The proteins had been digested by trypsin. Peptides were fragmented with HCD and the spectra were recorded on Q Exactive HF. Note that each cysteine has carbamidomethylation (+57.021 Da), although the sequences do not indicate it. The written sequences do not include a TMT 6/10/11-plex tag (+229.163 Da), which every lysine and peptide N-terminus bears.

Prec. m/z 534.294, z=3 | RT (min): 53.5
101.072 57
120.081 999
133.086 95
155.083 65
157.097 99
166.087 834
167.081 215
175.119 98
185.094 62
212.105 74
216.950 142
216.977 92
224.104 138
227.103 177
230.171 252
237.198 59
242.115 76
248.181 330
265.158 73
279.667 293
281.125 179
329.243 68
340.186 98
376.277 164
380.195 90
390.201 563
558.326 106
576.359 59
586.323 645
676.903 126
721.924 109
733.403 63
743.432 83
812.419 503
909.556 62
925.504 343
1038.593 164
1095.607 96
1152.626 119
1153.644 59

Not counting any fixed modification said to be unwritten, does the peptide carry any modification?
No.

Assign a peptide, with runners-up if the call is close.
CPVPELLGGPSVF
P(correct): 99%
Close rivals: none close

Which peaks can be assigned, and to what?
120.081 F immonium, 155.083 int. GP, 157.097 int. PS-CO, 166.087 y1, 167.081 int. PS-H2O, 185.094 int. PS, 212.105 int. GGP, 224.104 int. GPS-H2O, 227.103 int. PE, 230.171 cleaved tag, 242.115 int. GPS, 265.158 y2, 340.186 int. PEL, 390.201 b1, 558.326 a3, 586.323 b3, 812.419 b5, 925.504 b6, 1038.593 b7, 1095.607 b8, 1152.626 b9

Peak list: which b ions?
b1, b3, b5, b6, b7, b8 and b9.

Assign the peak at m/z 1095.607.
The ion at m/z 1095.607 is b8, corresponding to the first 8 residues (CPVPELLG), charge 1+.

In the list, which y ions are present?
y1 and y2.